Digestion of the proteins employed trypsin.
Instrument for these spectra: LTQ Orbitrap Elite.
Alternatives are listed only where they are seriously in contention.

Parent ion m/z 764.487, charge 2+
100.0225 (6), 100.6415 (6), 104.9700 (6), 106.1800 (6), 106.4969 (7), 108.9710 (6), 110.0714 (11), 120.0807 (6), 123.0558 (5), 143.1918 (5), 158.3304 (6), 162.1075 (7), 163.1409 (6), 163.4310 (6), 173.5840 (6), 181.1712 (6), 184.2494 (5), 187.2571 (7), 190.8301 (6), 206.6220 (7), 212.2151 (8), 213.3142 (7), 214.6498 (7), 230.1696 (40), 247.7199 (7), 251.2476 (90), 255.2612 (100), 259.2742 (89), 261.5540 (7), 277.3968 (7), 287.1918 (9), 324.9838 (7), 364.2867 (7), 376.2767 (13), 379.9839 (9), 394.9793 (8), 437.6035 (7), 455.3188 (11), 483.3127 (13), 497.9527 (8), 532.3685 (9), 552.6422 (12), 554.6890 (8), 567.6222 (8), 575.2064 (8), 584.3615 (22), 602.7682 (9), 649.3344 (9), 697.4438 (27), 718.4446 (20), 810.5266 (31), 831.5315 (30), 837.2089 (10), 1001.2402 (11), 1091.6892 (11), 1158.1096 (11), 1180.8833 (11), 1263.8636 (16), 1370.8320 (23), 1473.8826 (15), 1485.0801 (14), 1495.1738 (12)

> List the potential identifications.
[TMT6plex]-GPVTILWGVK[TMT6plex] (confidence 99%)

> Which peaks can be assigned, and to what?
  230.1696 cleaved tag
  287.1918 b1
  376.2767 y1
  455.3188 a3
  483.3127 b3
  532.3685 y3
  584.3615 b4
  697.4438 b5
  718.4446 y4
  810.5266 b6
  831.5315 y5

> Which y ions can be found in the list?
y1, y3, y4 and y5.